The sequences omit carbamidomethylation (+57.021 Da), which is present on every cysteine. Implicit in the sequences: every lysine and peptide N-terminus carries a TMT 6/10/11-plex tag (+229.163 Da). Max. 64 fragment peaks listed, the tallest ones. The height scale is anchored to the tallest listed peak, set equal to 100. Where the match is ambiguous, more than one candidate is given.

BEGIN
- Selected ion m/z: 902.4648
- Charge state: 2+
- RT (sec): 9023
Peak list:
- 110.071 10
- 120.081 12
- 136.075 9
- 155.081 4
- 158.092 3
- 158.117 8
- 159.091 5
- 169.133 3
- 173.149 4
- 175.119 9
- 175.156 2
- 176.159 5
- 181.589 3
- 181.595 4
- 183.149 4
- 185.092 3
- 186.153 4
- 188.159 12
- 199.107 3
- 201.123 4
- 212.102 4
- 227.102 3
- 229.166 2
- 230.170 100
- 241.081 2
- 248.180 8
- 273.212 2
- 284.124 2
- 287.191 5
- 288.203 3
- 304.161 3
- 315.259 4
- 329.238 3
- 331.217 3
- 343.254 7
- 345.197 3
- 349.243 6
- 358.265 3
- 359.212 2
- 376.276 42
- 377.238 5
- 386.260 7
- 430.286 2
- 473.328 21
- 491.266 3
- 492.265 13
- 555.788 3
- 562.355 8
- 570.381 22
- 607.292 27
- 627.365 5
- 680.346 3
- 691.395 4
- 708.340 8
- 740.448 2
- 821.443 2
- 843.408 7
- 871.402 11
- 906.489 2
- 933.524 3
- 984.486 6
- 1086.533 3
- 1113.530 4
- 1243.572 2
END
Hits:
1) FDDTYLEEWK	firm
PTMs: only the fixed ones
Elemental formula: C79[13C]8H124N14[15N]2O25
Theoretical neutral mass: 1802.9133 Da
Bonds covered: 9 of 9
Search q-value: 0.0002
Annotation:
whole tag 230.170
y1 376.276
b3 607.292
b2 492.265
imm(F) 120.081
b5 871.402
imm(Y) 136.075
b4 708.340
y2 562.355
a5 843.408
a1 349.243
b6 984.486
imm(W) 159.091
b1 377.238
y3 691.395
b7 1113.530
a4 680.346
y5 933.524
y1-H2O 358.265

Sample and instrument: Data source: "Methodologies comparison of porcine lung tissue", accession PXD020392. This one is from Sus scrofa domesticus. Experimental condition: material: lung tissue; tmt mix: control and hydrogen sulfide inhalation lung samples; fraction: fraction 4. Protein digestion was performed with trypsin. Recorded with HCD fragmentation (instrument: Orbitrap Fusion Lumos).